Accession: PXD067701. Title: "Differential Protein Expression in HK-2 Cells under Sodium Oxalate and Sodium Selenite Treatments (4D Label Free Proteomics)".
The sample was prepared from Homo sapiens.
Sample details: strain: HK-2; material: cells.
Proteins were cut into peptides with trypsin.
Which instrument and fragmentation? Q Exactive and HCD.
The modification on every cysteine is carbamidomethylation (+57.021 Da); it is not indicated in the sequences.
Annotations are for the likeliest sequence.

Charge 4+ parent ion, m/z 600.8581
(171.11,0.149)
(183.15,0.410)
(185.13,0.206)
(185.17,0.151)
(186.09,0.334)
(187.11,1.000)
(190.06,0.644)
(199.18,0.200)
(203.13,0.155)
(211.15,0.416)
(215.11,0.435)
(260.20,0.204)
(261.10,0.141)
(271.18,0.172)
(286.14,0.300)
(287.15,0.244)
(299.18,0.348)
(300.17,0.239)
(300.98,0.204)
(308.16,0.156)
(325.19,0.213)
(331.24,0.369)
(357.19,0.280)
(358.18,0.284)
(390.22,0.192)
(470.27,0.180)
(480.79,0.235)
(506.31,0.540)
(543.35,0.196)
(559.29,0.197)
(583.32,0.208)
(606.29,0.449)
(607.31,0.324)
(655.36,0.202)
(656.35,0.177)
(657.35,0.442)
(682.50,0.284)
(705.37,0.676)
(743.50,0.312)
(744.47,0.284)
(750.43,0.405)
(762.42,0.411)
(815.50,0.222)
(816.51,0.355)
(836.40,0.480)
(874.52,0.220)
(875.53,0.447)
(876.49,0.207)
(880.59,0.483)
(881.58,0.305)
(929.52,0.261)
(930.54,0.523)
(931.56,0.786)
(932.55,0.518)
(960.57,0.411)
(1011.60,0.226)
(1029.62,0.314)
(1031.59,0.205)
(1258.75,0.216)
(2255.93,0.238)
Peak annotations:
ion	m/z
y4	506.31
y6 +ML	750.43
y8 +PI	960.57
y8^2	480.79
b2 +AN	186.09
b3 +L	299.18
a3	271.18
Putative IDs:
  ANLLEIAPHLSAPLPIMLPVYK 90%
Mods: none | Chemical formula: C114H186N26O28S | Calculated monoisotopic mass: 2399.3651 Da | Share of listed intensity explained: 13% | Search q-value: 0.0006 | Protein: Glycerol-3-phosphate dehydrogenase, mitochondrial (GPD2, P43304) | Residues: 145-166 | Species: Homo sapiens